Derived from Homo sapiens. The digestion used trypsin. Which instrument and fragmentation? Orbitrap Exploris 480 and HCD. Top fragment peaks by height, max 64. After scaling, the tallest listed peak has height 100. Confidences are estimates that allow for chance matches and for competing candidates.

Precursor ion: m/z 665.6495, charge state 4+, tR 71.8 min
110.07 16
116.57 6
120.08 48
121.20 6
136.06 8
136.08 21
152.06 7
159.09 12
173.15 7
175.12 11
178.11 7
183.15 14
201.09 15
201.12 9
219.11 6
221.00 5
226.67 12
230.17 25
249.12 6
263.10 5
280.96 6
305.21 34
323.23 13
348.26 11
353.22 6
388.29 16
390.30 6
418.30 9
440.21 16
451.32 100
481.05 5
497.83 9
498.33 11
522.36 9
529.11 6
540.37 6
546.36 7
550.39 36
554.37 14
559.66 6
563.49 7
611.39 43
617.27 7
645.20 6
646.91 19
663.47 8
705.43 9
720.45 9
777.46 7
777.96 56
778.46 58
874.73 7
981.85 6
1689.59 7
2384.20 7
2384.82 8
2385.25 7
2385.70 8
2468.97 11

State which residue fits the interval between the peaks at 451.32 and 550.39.
A difference of 99.07 is observed; it matches valine (V), residue mass 99.07.

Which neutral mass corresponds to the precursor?
By the relation M = (m/z − 1.00728) × 4, M is 2658.569 Da.

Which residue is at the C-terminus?
It is lysine (K).

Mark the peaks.
m/z 451.32: y1 +K[TMTpro]
m/z 550.39: y2 +V
m/z 663.47: y3 +L
m/z 497.83: b4²⁺
m/z 554.37: b5²⁺ +L
m/z 611.39: b6²⁺ +N
m/z 646.91: b7²⁺ +A
m/z 720.45: b8²⁺ +F
m/z 777.96: b9²⁺ +D
m/z 120.08: imm F
m/z 305.21: whole tag
m/z 778.46: b9²⁺+i

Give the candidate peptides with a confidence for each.
[TMTpro]-K[TMTpro]LSGLNAFDIAEELVK[TMTpro], very high, 99%

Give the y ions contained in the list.
y1, y2 and y3.

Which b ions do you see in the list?
b4, b5, b6, b7, b8 and b9.

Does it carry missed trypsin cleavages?
Missed after K1; count 1.